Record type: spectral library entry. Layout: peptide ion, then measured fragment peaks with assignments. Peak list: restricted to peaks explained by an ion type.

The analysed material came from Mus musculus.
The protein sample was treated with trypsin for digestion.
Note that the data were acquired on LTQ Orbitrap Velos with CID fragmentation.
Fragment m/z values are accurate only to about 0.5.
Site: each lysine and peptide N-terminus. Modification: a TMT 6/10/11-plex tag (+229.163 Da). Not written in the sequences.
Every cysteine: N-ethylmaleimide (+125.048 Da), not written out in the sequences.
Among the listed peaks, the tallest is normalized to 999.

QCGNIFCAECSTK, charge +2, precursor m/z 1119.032
358.20 153 "b1"
376.26 159 "y1"
757.42 500 "b4"
792.43 333 "y4"
842.36 175 "a5"
870.48 494 "b5"
903.45 152 "y5-H2O"
921.42 137 "y5"
992.50 204 "y6"
1017.41 330 "b6"
1018.40 119 "b6 M+1"
1109.89 251 "parent-H2O^2+"
1202.56 131 "y7-H2O"
1220.62 556 "y7"
1245.51 194 "b7"
1316.48 239 "b8"
1367.60 999 "y8"
1368.64 221 "y8 M+1"
1445.62 408 "b9"
1446.67 133 "b9 M+1"
1480.67 223 "y9"
1651.70 155 "y11"
1760.65 125 "b11"
1861.77 142 "b12"
1879.59 419 "y12"
Reliability: secure, 99%

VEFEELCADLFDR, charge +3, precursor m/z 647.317
290.25 166 "y2"
437.20 541 "y3"
438.30 187 "y3 M+1"
458.34 73 "b2"
482.95 298 "y7^2+"
488.77 273 "b6^2+"
539.55 430 "y8^2+"
550.39 212 "y4"
551.40 65 "y4 M+1"
602.74 383 "b7^2+"
629.42 656 "b8-H2O^2+"
638.29 306 "b8^2+"
665.32 491 "y5"
696.08 442 "b9^2+"
732.92 91 "y11-H2O^2+"
734.38 215 "b4"
735.33 101 "b4 M+1"
736.40 440 "y6"
737.34 207 "y6 M+1"
752.58 999 "b10^2+"
826.24 560 "b11^2+"
863.35 781 "b5"
864.43 461 "b5 M+1"
883.60 126 "b12^2+"
964.40 484 "y7"
976.50 597 "b6"
1077.41 67 "y8"
Reliability: secure, 99%

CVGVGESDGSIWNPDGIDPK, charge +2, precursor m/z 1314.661
376.34 19 "y1"
473.35 999 "y2"
474.36 351 "y2 M+1"
557.20 23 "b2"
588.42 62 "y3"
589.27 25 "y3 M+1"
614.39 45 "b3"
615.41 20 "b3 M+1"
758.44 259 "y5"
759.47 144 "y5 M+1"
770.45 20 "b5"
899.45 77 "b6"
953.46 28 "y7-NH3"
970.48 119 "y7"
986.49 39 "b7"
1101.44 616 "b8"
1270.55 59 "y9"
1358.61 41 "b11"
1510.75 21 "y12-NH3"
1511.58 24 "y12-NH3 M+1"
1527.70 223 "y12"
1544.57 63 "b12"
1642.73 44 "y13"
1643.73 56 "y13 M+1"
1658.73 93 "b13"
1729.73 42 "y14"
1730.86 36 "y14 M+1"
1870.68 123 "b15"
Reliability: secure, 99%

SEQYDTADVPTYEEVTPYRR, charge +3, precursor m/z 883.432
396.42 49 "y6^2+"
446.29 68 "b2"
460.84 38 "y7^2+"
675.39 43 "y5-NH3"
706.08 246 "y11^2+"
737.40 119 "b4"
738.35 37 "b4 M+1"
755.37 999 "y12^2+"
813.07 62 "y13^2+"
852.36 455 "b5"
853.39 170 "b5 M+1"
898.84 168 "y15^2+"
953.34 36 "b6"
954.45 22 "b6 M+1"
1122.44 37 "b8-NH3"
1139.44 848 "b8"
1140.43 589 "b8 M+1"
1237.88 277 "b19^2+"
1238.59 312 "b9"
1239.52 169 "b9 M+1"
1393.69 72 "y11-NH3"
Reliability: secure, 99%